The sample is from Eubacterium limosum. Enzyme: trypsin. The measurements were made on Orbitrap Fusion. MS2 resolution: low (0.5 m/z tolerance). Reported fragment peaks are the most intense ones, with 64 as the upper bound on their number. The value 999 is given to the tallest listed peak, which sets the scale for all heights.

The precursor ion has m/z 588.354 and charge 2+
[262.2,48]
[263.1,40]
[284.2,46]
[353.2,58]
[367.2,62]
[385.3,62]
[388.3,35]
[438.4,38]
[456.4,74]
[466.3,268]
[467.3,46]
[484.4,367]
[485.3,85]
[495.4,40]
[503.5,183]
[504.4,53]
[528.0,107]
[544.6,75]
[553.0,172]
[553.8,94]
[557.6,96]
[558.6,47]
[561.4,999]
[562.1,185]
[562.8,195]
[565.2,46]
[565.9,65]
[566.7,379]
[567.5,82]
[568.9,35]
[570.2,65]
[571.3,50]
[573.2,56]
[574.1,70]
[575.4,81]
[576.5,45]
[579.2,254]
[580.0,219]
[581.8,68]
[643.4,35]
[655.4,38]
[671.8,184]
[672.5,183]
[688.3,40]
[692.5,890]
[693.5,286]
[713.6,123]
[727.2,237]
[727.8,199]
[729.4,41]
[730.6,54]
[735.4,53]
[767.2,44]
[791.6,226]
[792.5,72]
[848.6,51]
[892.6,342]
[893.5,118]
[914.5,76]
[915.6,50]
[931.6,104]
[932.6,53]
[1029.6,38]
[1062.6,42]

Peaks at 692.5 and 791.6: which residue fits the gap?
The observed gap, 99.1, agrees with the residue mass of valine (V), 99.1.

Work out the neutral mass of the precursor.
1174.693 Da, from (m/z − 1.00728) × 2.

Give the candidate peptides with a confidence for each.
LGITVPIYATK (99%)

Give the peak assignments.
692.5 -> y6, 791.6 -> y7, 892.6 -> y8, 503.5 -> y9++, 1062.6 -> y10, 284.2 -> b3, 385.3 -> b4, 484.4 -> b5, 1029.6 -> b10, 367.2 -> b4-H2O, 466.3 -> b5-H2O, 579.2 -> prec-H2O++, 467.3 -> b5-H2O 13C, 485.3 -> b5 13C, 693.5 -> y6 13C, 792.5 -> y7 13C, 893.5 -> y8 13C

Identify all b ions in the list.
b3, b4, b5 and b10.

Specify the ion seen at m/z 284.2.
m/z 284.2 is due to b3, that is, the first 3 residues (LGI), charge 1+.